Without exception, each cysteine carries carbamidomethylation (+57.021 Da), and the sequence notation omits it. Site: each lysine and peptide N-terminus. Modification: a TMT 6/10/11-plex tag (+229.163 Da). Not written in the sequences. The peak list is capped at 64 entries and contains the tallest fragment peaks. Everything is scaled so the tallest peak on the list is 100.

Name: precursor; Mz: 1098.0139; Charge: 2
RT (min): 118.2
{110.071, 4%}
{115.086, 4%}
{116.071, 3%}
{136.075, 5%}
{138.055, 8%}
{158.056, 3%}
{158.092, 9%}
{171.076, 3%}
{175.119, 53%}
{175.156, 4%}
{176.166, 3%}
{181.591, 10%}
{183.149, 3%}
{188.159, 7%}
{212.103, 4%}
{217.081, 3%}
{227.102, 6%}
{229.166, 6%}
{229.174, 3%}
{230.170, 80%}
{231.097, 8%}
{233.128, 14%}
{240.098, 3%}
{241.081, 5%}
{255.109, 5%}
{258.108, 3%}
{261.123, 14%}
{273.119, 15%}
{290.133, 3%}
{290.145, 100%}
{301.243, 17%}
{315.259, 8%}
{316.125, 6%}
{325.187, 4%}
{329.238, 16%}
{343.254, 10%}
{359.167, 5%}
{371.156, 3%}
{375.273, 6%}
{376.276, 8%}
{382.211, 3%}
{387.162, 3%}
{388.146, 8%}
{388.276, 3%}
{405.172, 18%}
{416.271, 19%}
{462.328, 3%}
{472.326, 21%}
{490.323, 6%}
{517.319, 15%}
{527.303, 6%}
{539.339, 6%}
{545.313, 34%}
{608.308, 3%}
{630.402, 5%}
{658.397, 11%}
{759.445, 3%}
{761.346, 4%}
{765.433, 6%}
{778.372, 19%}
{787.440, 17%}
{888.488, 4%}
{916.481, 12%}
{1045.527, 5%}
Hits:
1) VSEIEEEQEDPYLN(deam)DR [confident, 99%]
Modifications: deamidation on N14
Chemical formula: C90[13C]4H144N21[15N]O38
Monoisotopic mass: 2194.0116 Da
Matched intensity: 73%
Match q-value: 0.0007
Precursor neutral mass: 2194.013 Da
Residues the ladder does not order: Q8-D10, P11-L13
Assigned peaks:
{110.071, 4%} <unknown>
{115.086, 4%} <unknown>
{116.071, 3%} <unknown>
{136.075, 5%} <imm Y>
{138.055, 8%} <unknown>
{158.056, 3%} <unknown>
{158.092, 9%} <y1-NH3>
{171.076, 3%} <unknown>
{175.119, 53%} <y1>
{175.156, 4%} <unknown>
{176.166, 3%} <unknown>
{181.591, 10%} <unknown>
{183.149, 3%} <unknown>
{188.159, 7%} <unknown>
{212.103, 4%} <unknown>
{217.081, 3%} <internal SE>
{227.102, 6%} <unknown>
{229.166, 6%} <unknown>
{229.174, 3%} <unknown>
{230.170, 80%} <cleaved tag>
{231.097, 8%} <unknown>
{233.128, 14%} <internal PY-CO>
{240.098, 3%} <internal EQ-H2O>
{241.081, 5%} <unknown>
{255.109, 5%} <unknown>
{258.108, 3%} <internal EQ>
{261.123, 14%} <internal PY>
{273.119, 15%} <y2-NH3>
{290.133, 3%} <unknown>
{290.145, 100%} <y2>
{301.243, 17%} <a1>
{315.259, 8%} <unknown>
{316.125, 6%} <unknown>
{325.187, 4%} <unknown>
{329.238, 16%} <b1>
{343.254, 10%} <unknown>
{359.167, 5%} <unknown>
{371.156, 3%} <unknown>
{375.273, 6%} <unknown>
{376.276, 8%} <unknown>
{382.211, 3%} <unknown>
{387.162, 3%} <y3-H2O>
{388.146, 8%} <y3-NH3>
{388.276, 3%} <a2>
{405.172, 18%} <y3>
{416.271, 19%} <b2>
{462.328, 3%} <unknown>
{472.326, 21%} <unknown>
{490.323, 6%} <unknown>
{517.319, 15%} <a3>
{527.303, 6%} <b3-H2O>
{539.339, 6%} <unknown>
{545.313, 34%} <b3>
{608.308, 3%} <unknown>
{630.402, 5%} <a4>
{658.397, 11%} <b4>
{759.445, 3%} <a5>
{761.346, 4%} <y6-NH3>
{765.433, 6%} <unknown>
{778.372, 19%} <y6>
{787.440, 17%} <b5>
{888.488, 4%} <a6>
{916.481, 12%} <b6>
{1045.527, 5%} <b7>

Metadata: Sample: Sus scrofa domesticus. The sample: material: lung tissue; tmt mix: control and hydrogen sulfide inhalation lung samples; fraction: fraction 4. Protein digestion was performed with trypsin. MS2 spectra: HCD, acquired on Orbitrap Fusion Lumos.